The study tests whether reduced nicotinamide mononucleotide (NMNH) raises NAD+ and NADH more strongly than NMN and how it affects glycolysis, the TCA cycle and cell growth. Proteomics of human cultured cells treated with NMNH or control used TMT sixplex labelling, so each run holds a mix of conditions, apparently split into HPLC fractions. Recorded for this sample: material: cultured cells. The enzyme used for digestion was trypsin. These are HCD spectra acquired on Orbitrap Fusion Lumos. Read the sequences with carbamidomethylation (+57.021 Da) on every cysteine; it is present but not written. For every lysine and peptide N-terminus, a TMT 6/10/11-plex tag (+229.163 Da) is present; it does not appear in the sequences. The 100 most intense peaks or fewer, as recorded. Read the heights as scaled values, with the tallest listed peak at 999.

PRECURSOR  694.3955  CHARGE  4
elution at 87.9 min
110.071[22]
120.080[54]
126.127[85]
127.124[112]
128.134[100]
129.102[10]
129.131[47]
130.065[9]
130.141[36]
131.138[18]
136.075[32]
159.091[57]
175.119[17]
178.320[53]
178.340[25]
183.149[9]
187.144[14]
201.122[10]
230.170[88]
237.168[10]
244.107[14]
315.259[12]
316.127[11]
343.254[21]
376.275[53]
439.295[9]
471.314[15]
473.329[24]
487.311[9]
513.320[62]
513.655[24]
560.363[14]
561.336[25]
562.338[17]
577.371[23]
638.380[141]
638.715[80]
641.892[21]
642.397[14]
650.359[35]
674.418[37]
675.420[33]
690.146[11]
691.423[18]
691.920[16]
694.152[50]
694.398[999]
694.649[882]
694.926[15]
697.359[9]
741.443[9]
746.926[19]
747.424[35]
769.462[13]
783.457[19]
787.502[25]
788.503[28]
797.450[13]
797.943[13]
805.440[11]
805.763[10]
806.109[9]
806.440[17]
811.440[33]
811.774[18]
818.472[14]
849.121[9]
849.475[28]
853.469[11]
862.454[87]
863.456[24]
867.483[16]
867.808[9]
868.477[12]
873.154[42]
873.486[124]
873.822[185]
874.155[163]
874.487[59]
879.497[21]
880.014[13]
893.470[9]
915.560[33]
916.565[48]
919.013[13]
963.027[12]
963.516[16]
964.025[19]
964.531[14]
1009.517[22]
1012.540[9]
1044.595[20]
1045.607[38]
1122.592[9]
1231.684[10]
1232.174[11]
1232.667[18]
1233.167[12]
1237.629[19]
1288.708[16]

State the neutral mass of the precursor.
2773.553 Da, i.e. (m/z − 1.00728) × 4.

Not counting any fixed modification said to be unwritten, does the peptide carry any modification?
Negative.

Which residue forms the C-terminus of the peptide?
K (lysine).

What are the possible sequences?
{"LQFEDFIDRVEYLGSKK": "99%"}

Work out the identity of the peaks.
376.275 [y1] | 439.295 [y4^2+] | 577.371 [y6^2+] | 641.892 [y7^2+] | 691.423 [y8^2+] | 513.320 [y9^3+] | 638.380 [y12^3+] | 343.254 [b1] | 471.314 [b2] | 747.424 [b4] | 862.454 [b5] | 1009.517 [b6] | 1122.592 [b7] | 1237.629 [b8] | 818.472 [y10-NH3^2+] | 315.259 [a1] | 690.146 [parent-NH3^4+] | 694.398 [parent^4+] | 120.080 [Imm-F] | 136.075 [Imm-Y] | 230.170 [cleaved tag] | 126.127 [reporter] | 127.124 [reporter] | 128.134 [reporter] | 129.131 [reporter] | 130.141 [reporter] | 131.138 [reporter] | 513.655 [y9^3+ 13C] | 638.715 [y12^3+ 13C] | 642.397 [y7^2+ 13C] | 691.920 [y8^2+ 13C] | 694.649 [parent^4+ 13C] | 863.456 [b5 13C]

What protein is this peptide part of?
TIMELESS-interacting protein (TIPIN, Q9BVW5), residues 118 to 134.